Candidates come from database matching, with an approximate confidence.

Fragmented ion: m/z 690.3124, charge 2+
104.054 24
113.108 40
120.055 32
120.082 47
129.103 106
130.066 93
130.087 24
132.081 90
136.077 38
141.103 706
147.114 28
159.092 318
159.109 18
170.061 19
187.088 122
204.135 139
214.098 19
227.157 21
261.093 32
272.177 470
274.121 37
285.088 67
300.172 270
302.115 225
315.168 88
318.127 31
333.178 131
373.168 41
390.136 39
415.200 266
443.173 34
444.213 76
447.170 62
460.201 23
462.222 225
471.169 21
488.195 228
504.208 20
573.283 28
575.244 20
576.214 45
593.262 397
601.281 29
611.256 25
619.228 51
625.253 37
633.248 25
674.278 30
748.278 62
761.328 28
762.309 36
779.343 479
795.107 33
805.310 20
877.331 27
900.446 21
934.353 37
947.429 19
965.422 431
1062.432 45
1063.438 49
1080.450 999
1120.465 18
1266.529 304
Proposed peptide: IWDWWMEEGK (prob. 99%)
Molecular formula: C66H86N14O17S
Theoretical neutral mass: 1378.6016 Da
Precursor mass error: +6.3 ppm
Organism: Nitratidesulfovibrio vulgaris
Measured neutral mass: 1378.610 Da
What each peak is:
104.054 24 M immonium
113.108 40 unknown
120.055 32 unknown
120.082 47 unknown
129.103 106 y1-H2O
130.066 93 unknown
130.087 24 y1-NH3
132.081 90 unknown
136.077 38 unknown
141.103 706 unknown
147.114 28 y1
159.092 318 W immonium
159.109 18 unknown
170.061 19 unknown
187.088 122 unknown
204.135 139 y2
214.098 19 unknown
227.157 21 unknown
261.093 32 internal-ME
272.177 470 a2
274.121 37 internal-WD-CO
285.088 67 unknown
300.172 270 b2
302.115 225 internal-WD
315.168 88 y3-H2O
318.127 31 internal-WM
333.178 131 y3
373.168 41 internal-WW
390.136 39 internal-MEE
415.200 266 b3
443.173 34 unknown
444.213 76 y4-H2O
447.170 62 internal-WME
460.201 23 unknown
462.222 225 y4
471.169 21 unknown
488.195 228 internal-WDW
504.208 20 internal-WWM
573.283 28 a4
575.244 20 unknown
576.214 45 internal-WMEE
593.262 397 y5
601.281 29 b4
611.256 25 unknown
619.228 51 unknown
625.253 37 y9-NH3(2+)
633.248 25 internal-WWME
674.278 30 internal-WDWW
748.278 62 unknown
761.328 28 y6-H2O
762.309 36 y6-NH3
779.343 479 y6
795.107 33 unknown
805.310 20 unknown
877.331 27 unknown
900.446 21 unknown
934.353 37 unknown
947.429 19 unknown
965.422 431 y7
1062.432 45 y8-H2O
1063.438 49 y8-H2O iso1
1080.450 999 y8
1120.465 18 unknown
1266.529 304 y9

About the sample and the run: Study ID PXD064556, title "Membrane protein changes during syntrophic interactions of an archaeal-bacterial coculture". The study's record names Nitratidesulfovibrio vulgaris str. Hildenborough and Methanococcus maripaludis S2. Experimental condition: material: whole cells; medium: CCMA medium, anaerobic, 37 °C; time: stationary phase. Enzyme used for proteolysis: trypsin. Fragmentation was carried out by HCD, with Orbitrap Exploris 480 as the instrument.